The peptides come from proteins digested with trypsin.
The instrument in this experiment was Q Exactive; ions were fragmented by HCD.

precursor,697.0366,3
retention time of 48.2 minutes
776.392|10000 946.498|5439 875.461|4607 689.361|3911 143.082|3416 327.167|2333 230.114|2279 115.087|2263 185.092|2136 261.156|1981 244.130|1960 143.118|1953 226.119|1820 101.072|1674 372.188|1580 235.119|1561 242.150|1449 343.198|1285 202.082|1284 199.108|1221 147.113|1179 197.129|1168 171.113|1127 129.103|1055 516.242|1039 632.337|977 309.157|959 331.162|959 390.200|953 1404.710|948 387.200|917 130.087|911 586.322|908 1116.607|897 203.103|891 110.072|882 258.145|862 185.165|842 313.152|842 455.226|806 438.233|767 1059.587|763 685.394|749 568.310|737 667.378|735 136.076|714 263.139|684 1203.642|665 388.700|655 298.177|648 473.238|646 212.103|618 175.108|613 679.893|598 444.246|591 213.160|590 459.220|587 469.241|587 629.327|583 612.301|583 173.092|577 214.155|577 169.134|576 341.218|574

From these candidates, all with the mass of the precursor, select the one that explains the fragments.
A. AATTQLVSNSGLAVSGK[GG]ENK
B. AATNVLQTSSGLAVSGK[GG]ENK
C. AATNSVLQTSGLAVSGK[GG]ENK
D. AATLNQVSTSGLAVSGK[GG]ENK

A
Matched b and y ions: 19 for A, 15 for B, 15 for C and 15 for D.

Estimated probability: 99%
Fragment ions:
147.113 y1+
261.156 y2+
390.200 y3+
632.337 y4+
689.361 y5+
776.392 y6+
388.700 y6++
875.461 y7+
438.233 y7++
946.498 y8+
1059.587 y9+
1116.607 y10+
1203.642 y11+
1404.710 y13+
143.082 b2+
244.130 b3+
473.238 b5+
586.322 b6+
685.394 b7+
129.103 y1-H2O+
130.087 y1-NH3+
372.188 y3-H2O+
226.119 b3-H2O+
327.167 b4-H2O+
455.226 b5-H2O+
568.310 b6-H2O+
667.378 b7-H2O+
115.087 a2+
143.118 internal GL-CO
171.113 internal GL
173.092 internal AT
175.108 internal TT-CO
185.092 internal TT-H2O
185.165 internal LV-CO
202.082 internal SN
203.103 internal TT
212.103 internal TQ-H2O
213.160 internal LV
214.155 internal QL-CO
230.114 internal TQ
242.150 internal QL
258.145 internal SGL
313.152 internal TTQ-H2O
331.162 internal TTQ
341.218 internal QLV
343.198 internal TQL
387.200 internal SGK[GG]
444.246 internal TTQL
516.242 internal SGK[GG]E
101.072 Imm-Q